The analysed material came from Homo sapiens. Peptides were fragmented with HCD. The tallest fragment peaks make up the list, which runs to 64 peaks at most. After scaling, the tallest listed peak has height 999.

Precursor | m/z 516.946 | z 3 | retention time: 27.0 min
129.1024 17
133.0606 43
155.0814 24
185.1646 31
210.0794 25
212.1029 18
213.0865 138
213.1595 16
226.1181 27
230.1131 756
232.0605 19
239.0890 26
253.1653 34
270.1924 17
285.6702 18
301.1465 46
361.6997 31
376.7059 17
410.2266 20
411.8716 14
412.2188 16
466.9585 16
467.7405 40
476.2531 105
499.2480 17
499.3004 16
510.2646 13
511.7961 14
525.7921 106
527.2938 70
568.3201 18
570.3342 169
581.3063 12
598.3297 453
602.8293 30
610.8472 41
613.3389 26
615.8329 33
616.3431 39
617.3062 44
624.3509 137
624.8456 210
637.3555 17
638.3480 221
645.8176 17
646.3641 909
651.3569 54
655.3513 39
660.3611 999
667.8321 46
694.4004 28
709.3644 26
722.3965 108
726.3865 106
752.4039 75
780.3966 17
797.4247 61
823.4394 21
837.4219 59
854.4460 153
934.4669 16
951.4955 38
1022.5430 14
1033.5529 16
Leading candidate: LREGAAPGAARPTAPN
Estimated probability: 0.99
Modifications: none
Chemical formula: C65H109N23O21
Monoisotopic mass: 1547.8168 Da
Cleavages seen: 11 of 15
Species: Homo sapiens
Observed mass: 1547.816 Da
Order not fixed by the main ion series: L1-R2, E3-A5, P12-T13
Fragment matches:
129.1024 17 none
133.0606 43 y1
155.0814 24 PG internal
185.1646 31 none
210.0794 25 none
212.1029 18 y2-H2O
213.0865 138 y2-NH3
213.1595 16 none
226.1181 27 APG internal
230.1131 756 y2
232.0605 19 none
239.0890 26 none
253.1653 34 b2-NH3
270.1924 17 b2
285.6702 18 none
301.1465 46 y3
361.6997 31 none
376.7059 17 b8 2+
410.2266 20 none
411.8716 14 none
412.2188 16 none
466.9585 16 none
467.7405 40 y10-NH3 2+
476.2531 105 y10 2+
499.2480 17 y5
499.3004 16 a5
510.2646 13 b5-NH3
511.7961 14 none
525.7921 106 b11 2+
527.2938 70 b5
568.3201 18 none
570.3342 169 a6
581.3063 12 b6-NH3
598.3297 453 b6
602.8293 30 none
610.8472 41 none
613.3389 26 none
615.8329 33 b13-H2O 2+
616.3431 39 none
617.3062 44 none
624.3509 137 none
624.8456 210 b13 2+
637.3555 17 none
638.3480 221 none
645.8176 17 none
646.3641 909 none
651.3569 54 b14-H2O 2+
655.3513 39 y6
660.3611 999 b14 2+
667.8321 46 none
694.4004 28 none
709.3644 26 y7-NH3
722.3965 108 none
726.3865 106 y7
752.4039 75 b8
780.3966 17 y8-NH3
797.4247 61 y8
823.4394 21 b9
837.4219 59 y9-NH3
854.4460 153 y9
934.4669 16 y10-NH3
951.4955 38 y10
1022.5430 14 y11
1033.5529 16 b11-NH3